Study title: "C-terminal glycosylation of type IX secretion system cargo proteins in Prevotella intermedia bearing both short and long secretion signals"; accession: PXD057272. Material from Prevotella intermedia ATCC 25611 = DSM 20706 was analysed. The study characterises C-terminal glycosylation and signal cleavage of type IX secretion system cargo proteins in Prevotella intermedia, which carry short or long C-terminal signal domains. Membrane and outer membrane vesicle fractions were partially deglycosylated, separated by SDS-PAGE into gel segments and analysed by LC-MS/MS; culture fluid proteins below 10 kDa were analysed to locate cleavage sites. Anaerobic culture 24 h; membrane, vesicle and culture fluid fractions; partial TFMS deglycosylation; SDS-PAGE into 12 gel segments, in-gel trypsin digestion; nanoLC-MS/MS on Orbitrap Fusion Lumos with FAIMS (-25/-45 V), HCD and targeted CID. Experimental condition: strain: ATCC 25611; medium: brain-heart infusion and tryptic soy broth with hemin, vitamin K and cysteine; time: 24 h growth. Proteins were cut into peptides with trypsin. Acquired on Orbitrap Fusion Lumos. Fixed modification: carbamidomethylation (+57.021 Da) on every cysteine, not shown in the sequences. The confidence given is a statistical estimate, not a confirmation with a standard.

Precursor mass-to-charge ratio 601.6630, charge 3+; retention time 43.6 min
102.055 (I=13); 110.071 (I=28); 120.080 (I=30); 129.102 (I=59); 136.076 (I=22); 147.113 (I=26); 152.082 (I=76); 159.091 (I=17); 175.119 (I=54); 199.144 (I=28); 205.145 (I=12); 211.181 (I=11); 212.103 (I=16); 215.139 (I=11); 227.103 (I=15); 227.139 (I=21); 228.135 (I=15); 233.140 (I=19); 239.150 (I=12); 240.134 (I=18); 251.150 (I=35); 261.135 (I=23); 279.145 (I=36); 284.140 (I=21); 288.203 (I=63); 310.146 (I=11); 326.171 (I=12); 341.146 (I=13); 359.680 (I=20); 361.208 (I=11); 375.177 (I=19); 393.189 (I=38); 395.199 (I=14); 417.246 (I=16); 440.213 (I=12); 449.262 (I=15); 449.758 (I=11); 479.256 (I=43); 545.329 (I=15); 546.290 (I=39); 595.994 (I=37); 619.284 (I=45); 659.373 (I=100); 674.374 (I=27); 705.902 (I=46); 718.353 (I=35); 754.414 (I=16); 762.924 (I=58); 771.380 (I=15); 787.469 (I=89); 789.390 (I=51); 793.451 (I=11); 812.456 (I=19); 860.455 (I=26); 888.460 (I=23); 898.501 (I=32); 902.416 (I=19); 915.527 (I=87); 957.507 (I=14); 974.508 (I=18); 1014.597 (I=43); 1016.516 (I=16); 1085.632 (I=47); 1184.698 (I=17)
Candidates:
1. (+42.01)-HVNPEVAVQKLEELR, probability 80%
Precursor neutral mass: 1801.967 Da
Ions assigned:
  102.055 Imm-E
  110.071 Imm-H
  152.082 a1
  175.119 y1
  212.103 internal-NP
  227.103 internal-PE
  228.135 internal-VQ
  251.150 a2
  261.135 b2-H2O
  279.145 b2
  288.203 y2
  310.146 b5 2+
  326.171 internal-PEV
  341.146 internal-NPE
  359.680 b6 2+
  375.177 b3-H2O
  393.189 b3
  395.199 b7 2+
  417.246 y3
  440.213 internal-VNPE
  449.262 y7-H2O 2+
  449.758 y7-NH3 2+
  546.290 y4
  595.994 precursor-NH3 3+
  619.284 b5
  659.373 y5
  705.902 y12 2+
  718.353 b6
  754.414 y13-NH3 2+
  762.924 y13 2+
  771.380 b7-H2O
  787.469 y6
  789.390 b7
  812.456 y14 2+
  888.460 b8
  898.501 y7-NH3
  915.527 y7
  1014.597 y8
  1016.516 b9
  1085.632 y9
  1184.698 y10